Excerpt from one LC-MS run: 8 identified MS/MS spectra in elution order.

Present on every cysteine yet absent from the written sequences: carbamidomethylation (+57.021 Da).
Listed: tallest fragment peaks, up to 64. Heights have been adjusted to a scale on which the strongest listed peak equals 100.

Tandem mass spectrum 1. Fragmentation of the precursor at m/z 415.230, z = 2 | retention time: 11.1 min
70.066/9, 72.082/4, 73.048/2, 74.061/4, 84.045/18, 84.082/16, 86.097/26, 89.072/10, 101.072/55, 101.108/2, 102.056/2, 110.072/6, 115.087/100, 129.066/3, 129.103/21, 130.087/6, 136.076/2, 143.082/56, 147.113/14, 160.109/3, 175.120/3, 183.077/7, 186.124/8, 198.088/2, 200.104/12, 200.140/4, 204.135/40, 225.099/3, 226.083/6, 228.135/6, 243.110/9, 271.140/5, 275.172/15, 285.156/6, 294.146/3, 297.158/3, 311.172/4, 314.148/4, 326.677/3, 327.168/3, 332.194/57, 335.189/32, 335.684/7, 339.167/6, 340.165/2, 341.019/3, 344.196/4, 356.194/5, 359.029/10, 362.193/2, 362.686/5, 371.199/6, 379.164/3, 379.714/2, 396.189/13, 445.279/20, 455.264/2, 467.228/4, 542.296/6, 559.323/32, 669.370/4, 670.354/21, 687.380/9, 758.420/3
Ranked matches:
#1 AAQNLGAGK (99%)
Molecular formula: C34H60N12O12
Explained intensity: 78%
Interpreted peaks: 84.05 [immonium Q-NH3], 84.08 [immonium K-NH3], 86.10 [immonium L/I], 101.07 [immonium Q], 101.11 [immonium K], 115.09 [a2], 129.07 [int GA], 129.10 [y1-H2O], 130.09 [y1-NH3], 143.08 [b2], 147.11 [y1], 186.12 [y2-H2O], 200.10 [int AQ], 200.14 [int NL-CO], 204.14 [y2], 228.14 [int NL], 243.11 [int QN], 271.14 [b3], 275.17 [y3], 285.16 [int NLG], 314.15 [int AQN], 332.19 [y4], 335.68 [y7-NH3²⁺], 344.20 [y7²⁺], 356.19 [int QNL], 371.20 [y8-NH3²⁺], 379.71 [y8²⁺], 445.28 [y5], 542.30 [y6-NH3], 559.32 [y6], 670.35 [y7-NH3], 687.38 [y7], 758.42 [y8]

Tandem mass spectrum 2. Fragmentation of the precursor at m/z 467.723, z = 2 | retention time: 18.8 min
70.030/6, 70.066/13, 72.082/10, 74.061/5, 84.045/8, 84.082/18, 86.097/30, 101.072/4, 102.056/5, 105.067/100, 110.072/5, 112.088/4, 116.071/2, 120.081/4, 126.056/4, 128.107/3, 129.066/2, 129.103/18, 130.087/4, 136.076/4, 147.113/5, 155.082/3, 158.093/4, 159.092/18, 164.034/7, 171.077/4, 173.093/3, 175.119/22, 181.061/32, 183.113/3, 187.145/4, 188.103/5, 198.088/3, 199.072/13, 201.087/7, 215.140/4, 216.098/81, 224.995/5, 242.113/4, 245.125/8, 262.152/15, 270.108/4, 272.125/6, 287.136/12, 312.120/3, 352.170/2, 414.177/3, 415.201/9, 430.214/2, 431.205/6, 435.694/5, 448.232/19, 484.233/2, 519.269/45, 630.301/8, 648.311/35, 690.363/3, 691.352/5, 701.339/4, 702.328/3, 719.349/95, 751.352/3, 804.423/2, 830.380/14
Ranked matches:
#1 SQAEAWSR (99%)
Molecular formula: C39H59N13O14
Explained intensity: 58%
Interpreted peaks: 84.05 [immonium E-H2O], 101.07 [immonium Q], 102.06 [immonium E], 112.09 [immonium R-NH3], 158.09 [y1-NH3], 159.09 [immonium W], 173.09 [int AE-CO], 175.12 [y1], 188.10 [a2], 198.09 [b2-H2O], 199.07 [b2-NH3], 201.09 [int AE], 216.10 [b2], 245.13 [y2-NH3], 262.15 [y2], 270.11 [b3-NH3], 272.13 [int AEA], 287.14 [b3], 415.20 [y7-H2O²⁺], 431.21 [y3-NH3], 448.23 [y3], 519.27 [y4], 630.30 [y5-H2O], 648.31 [y5], 701.34 [y6-H2O], 702.33 [y6-NH3], 719.35 [y6], 830.38 [y7-NH3]

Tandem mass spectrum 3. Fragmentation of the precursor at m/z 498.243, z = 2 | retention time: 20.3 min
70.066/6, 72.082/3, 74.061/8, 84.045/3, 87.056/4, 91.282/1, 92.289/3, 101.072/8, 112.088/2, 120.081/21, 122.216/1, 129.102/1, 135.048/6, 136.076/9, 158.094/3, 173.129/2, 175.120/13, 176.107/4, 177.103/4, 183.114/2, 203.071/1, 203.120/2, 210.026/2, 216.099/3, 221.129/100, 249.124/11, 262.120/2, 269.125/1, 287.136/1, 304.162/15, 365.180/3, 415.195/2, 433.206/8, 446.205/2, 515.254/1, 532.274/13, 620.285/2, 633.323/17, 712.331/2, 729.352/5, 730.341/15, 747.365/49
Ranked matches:
#1 TFNTVEER (99%)
Molecular formula: C42H66N12O16
Explained intensity: 84%
Interpreted peaks: 72.08 [immonium V], 74.06 [a1], 84.05 [immonium E-H2O], 87.06 [immonium N], 112.09 [immonium R-NH3], 120.08 [immonium F], 158.09 [y1-NH3], 175.12 [y1], 216.10 [int NT], 221.13 [a2], 249.12 [b2], 262.12 [int FN], 287.14 [y2-NH3], 304.16 [y2], 365.18 [y6-H2O²⁺], 415.20 [y3-H2O], 433.21 [y3], 446.21 [b4-H2O], 532.27 [y4], 633.32 [y5], 729.35 [y6-H2O], 730.34 [y6-NH3], 747.37 [y6]

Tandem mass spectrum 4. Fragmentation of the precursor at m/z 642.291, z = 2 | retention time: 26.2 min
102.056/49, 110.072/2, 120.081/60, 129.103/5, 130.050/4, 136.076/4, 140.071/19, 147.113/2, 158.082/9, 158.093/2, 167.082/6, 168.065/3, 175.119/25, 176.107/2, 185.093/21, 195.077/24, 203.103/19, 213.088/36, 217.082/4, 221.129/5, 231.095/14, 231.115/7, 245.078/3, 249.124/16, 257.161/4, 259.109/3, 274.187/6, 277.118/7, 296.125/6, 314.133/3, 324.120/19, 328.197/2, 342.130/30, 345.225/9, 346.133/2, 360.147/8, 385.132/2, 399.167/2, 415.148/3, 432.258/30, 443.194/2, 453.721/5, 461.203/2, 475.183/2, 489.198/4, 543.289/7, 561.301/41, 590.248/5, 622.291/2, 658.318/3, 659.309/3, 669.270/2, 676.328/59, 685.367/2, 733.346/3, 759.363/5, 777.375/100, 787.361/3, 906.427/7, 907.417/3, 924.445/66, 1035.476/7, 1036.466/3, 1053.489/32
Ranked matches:
#1 ETEFTDESAVR (99%)
Molecular formula: C53H82N14O23
Explained intensity: 79%
Interpreted peaks: 102.06 [a1], 120.08 [immonium F], 158.09 [y1-NH3], 175.12 [y1], 203.10 [a2], 213.09 [b2-H2O], 217.08 [int TD], 221.13 [int FT-CO], 231.12 [int FT-H2O], 245.08 [int DE], 249.12 [int FT], 257.16 [y2-NH3], 259.11 [int EF-H2O], 274.19 [y2], 277.12 [int EF], 328.20 [y3-NH3], 342.13 [b3-H2O], 345.23 [y3], 432.26 [y4], 453.72 [y8-H2O²⁺], 489.20 [b4-H2O], 543.29 [y5-H2O], 561.30 [y5], 590.25 [b5-H2O], 658.32 [y6-H2O], 676.33 [y6], 759.36 [y7-H2O], 777.38 [y7], 906.43 [y8-H2O], 907.42 [y8-NH3], 924.45 [y8], 1035.48 [y9-H2O], 1036.47 [y9-NH3], 1053.49 [y9]

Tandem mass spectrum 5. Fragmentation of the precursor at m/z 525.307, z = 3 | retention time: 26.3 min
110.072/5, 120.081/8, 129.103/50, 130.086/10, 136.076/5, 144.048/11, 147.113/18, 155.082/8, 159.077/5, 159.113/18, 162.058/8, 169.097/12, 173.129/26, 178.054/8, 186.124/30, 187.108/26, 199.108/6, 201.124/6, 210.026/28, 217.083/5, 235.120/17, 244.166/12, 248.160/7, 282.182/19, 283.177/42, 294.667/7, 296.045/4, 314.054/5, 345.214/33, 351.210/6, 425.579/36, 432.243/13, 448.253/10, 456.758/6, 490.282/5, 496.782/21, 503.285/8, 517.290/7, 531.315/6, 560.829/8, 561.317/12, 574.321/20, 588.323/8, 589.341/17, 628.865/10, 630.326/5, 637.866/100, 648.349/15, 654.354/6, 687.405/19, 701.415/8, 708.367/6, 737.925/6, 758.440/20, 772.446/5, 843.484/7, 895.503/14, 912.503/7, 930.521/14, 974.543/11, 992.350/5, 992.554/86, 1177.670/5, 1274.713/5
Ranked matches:
#1 VSLPGKPHALAASPTK (99%)
Molecular formula: C71H120N20O20
Explained intensity: 79%
Interpreted peaks: 110.07 [immonium H], 129.10 [y1-H2O], 130.09 [y1-NH3], 147.11 [y1], 155.08 [int PG], 159.08 [int AS], 159.11 [a2], 169.10 [b2-H2O], 173.13 [int SL-CO], 186.12 [int GK], 187.11 [b2], 199.11 [int PT], 201.12 [int SL], 235.12 [int PH], 248.16 [y2], 282.18 [b3-H2O], 283.18 [int PGK], 345.21 [y3], 425.58 [y13³⁺], 432.24 [y4], 448.25 [y9²⁺], 490.28 [int PHALA], 496.78 [y10²⁺], 503.29 [y5], 517.29 [int PGKPH], 560.83 [y11²⁺], 561.32 [int PHALAA], 574.32 [y6], 588.32 [int PGKPHA], 589.34 [y12²⁺], 628.87 [y13-H2O²⁺], 637.87 [y13²⁺], 687.41 [y7], 737.93 [y15²⁺], 758.44 [y8], 895.50 [y9], 974.54 [y10-H2O], 992.55 [y10], 1177.67 [y12]

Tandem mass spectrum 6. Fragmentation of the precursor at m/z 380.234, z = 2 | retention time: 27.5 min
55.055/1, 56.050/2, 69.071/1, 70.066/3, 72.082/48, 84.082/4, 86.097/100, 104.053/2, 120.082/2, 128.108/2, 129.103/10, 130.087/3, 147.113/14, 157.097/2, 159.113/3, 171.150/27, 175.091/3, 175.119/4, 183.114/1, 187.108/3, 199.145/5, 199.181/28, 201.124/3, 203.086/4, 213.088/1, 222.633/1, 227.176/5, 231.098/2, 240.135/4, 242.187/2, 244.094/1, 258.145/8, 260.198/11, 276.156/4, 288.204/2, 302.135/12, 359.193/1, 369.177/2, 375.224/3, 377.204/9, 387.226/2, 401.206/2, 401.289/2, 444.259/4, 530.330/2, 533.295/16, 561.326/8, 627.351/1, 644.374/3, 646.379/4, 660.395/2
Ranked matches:
#1 VVSVDIK (85%)
#2 LLGVTEK (10%)
Molecular formula: C34H62N8O11
Explained intensity: 66%
Interpreted peaks (best match): 72.08 [immonium V], 84.08 [immonium K-NH3], 86.10 [immonium L/I], 129.10 [y1-H2O], 130.09 [y1-NH3], 147.11 [y1], 159.11 [int VS-CO], 171.15 [a2], 187.11 [int VS], 199.15 [b2], 242.19 [y2-H2O], 260.20 [y2], 302.14 [int SVD], 375.22 [y3], 401.21 [int VSVD], 561.33 [y5], 660.40 [y6]

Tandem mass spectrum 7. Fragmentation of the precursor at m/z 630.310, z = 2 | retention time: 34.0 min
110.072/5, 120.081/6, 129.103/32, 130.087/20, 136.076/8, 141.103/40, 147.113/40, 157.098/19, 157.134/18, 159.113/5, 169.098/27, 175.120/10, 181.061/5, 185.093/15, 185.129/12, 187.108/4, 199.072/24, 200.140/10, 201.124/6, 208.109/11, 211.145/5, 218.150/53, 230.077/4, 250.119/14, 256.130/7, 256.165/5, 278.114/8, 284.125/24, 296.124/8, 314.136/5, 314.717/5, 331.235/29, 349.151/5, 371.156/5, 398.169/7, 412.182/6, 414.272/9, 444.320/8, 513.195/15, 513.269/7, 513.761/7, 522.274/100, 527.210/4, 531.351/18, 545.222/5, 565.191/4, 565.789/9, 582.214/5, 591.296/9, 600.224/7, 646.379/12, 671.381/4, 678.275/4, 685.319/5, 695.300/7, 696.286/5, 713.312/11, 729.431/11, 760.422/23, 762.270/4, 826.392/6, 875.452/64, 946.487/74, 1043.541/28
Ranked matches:
#1 (ac)-SSPADNDSLLAK (99%)
Molecular formula: C52H86N14O22
Explained intensity: 80%
Interpreted peaks: 129.10 [y1-H2O], 130.09 [y1-NH3], 141.10 [int PA-CO], 147.11 [y1], 157.10 [int SP-CO], 157.13 [int LA-CO], 169.10 [int PA], 185.09 [int SP], 185.13 [int LA], 199.07 [b2-H2O], 200.14 [y2-H2O], 201.12 [y2-NH3], 218.15 [y2], 230.08 [int DN], 256.13 [int SPA], 284.13 [int PAD], 296.12 [b3-H2O], 314.14 [b3], 331.24 [y3], 371.16 [int SPAD], 398.17 [int PADN], 444.32 [y4], 513.20 [int PADND], 513.27 [y10-H2O²⁺], 513.76 [y10-NH3²⁺], 522.27 [y10²⁺], 531.35 [y5], 565.79 [y11²⁺], 600.22 [int PADNDS], 646.38 [y6], 760.42 [y7], 875.45 [y8], 946.49 [y9], 1043.54 [y10]

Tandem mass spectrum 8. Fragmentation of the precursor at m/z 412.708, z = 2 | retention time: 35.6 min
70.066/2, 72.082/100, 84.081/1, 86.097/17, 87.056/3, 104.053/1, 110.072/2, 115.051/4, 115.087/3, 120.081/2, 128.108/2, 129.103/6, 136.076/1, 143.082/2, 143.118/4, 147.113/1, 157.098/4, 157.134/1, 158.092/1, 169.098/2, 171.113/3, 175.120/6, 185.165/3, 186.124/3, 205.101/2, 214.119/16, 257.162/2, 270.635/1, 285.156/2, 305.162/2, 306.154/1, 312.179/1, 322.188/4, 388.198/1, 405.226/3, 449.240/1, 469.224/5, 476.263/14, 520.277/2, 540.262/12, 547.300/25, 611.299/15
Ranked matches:
#1 GGVAAM(ox)FR (99%)
Molecular formula: C35H57N11O10S
Explained intensity: 86%
Interpreted peaks: 72.08 [immonium V], 87.06 [a2], 104.05 [immonium M], 115.05 [b2], 115.09 [int AA-CO], 120.08 [immonium F], 129.10 [int GV-CO], 143.08 [int AA], 143.12 [int VA-CO], 157.10 [int GV], 158.09 [y1-NH3], 171.11 [int VA], 175.12 [y1], 186.12 [a3], 214.12 [b3], 257.16 [a4], 270.64 [y4²⁺], 285.16 [b4], 305.16 [y2-NH3], 306.15 [y5²⁺], 322.19 [y2], 405.23 [y3-CH4SO], 469.22 [y3], 476.26 [y4-CH4SO], 540.26 [y4], 547.30 [y5-CH4SO], 611.30 [y5]

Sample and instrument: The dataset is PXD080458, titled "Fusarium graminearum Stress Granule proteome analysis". The sample was obtained from Fusarium graminearum. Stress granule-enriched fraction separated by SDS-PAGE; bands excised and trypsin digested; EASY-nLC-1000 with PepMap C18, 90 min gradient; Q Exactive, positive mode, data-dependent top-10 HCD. Conditions of this sample: extract: stress granule-enriched fraction. The enzyme used for digestion was trypsin. Instrument: Q Exactive.